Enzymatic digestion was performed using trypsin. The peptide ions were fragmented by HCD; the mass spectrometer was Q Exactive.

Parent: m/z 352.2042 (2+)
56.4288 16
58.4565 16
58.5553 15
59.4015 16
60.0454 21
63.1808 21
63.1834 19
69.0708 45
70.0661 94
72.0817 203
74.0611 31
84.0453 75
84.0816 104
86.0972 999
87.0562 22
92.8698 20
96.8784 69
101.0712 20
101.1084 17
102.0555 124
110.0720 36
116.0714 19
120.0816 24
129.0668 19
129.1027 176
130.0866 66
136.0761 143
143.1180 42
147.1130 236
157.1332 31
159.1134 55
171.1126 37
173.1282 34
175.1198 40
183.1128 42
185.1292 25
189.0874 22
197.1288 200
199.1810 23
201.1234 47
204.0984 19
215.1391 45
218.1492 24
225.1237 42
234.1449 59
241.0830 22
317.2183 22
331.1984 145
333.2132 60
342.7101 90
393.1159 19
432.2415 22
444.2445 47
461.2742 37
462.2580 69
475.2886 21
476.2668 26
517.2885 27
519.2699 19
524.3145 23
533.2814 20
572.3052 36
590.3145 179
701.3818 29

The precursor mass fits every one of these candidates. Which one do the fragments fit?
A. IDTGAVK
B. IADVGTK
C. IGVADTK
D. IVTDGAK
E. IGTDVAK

IGTDVAK, option E.

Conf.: confident, 99%
Peak labels: 72.0817 -> immonium V, 74.0611 -> immonium T, 84.0816 -> immonium K-NH3, 86.0972 -> immonium L/I, 101.1084 -> immonium K, 129.1027 -> y1-H2O, 130.0866 -> y1-NH3, 143.1180 -> a2, 147.1130 -> y1, 171.1126 -> b2, 201.1234 -> y2-NH3, 218.1492 -> y2, 317.2183 -> y3, 432.2415 -> y4, 572.3052 -> y6-H2O, 590.3145 -> y6